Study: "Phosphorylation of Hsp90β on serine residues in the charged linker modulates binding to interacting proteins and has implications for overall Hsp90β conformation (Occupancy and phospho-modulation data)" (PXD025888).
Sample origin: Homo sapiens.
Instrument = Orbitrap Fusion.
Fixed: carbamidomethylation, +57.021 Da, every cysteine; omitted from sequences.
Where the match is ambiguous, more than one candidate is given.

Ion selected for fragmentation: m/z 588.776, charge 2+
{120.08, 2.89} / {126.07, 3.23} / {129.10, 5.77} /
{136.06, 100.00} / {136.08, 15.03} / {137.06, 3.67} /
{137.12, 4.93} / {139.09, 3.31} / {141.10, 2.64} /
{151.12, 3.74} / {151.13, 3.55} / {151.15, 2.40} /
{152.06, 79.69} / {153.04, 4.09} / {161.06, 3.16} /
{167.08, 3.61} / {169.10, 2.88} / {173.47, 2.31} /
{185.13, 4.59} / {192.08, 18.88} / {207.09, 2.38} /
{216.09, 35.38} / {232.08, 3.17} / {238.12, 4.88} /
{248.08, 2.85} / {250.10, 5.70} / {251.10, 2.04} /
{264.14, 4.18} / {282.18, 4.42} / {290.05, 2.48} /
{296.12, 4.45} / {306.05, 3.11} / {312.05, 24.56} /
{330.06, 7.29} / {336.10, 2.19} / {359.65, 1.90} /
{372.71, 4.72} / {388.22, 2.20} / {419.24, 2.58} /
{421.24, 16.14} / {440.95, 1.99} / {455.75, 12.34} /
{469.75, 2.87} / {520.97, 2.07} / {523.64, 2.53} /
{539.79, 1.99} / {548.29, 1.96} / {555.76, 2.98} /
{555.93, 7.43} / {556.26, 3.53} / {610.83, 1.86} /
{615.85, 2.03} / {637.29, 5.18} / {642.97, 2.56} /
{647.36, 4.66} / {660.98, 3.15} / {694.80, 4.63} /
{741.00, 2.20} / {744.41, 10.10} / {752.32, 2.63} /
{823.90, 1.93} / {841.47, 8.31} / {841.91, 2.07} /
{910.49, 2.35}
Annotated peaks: 185.13 = y1 +R[Label:13C(6)15N(4)]; 282.18 = y2 +P; 419.24 = y3 +H; 548.29 = y4 +E; 647.36 = y5 +V; 744.41 = y6 +P; 372.71 = y6++; 841.47 = y7 +P; 421.24 = y7++; 169.10 = b2 +AP; 336.10 = b3 +S[Phospho]; 910.49 = y8-H3PO4; 455.75 = y8-H3PO4++; 238.12 = b3-H3PO4; 141.10 = a2; 539.79 = precursor-H3PO4++
Possible identities:
1. APS[Phospho]PPVEHPR[Label:13C(6)15N(4)] | 99%
Modifications: phosphorylation on S3 and a heavy SILAC label on R10
Molecular formula: C42[13C]6H76N11[15N]4O17P
Calculated monoisotopic mass: 1175.5364 Da
Explained intensity: 17%
Protein match: Proline and serine-rich protein 2 (PROSER2, Q86WR7)
Protein's organism: Homo sapiens
Stretches of unproven order: A1-P2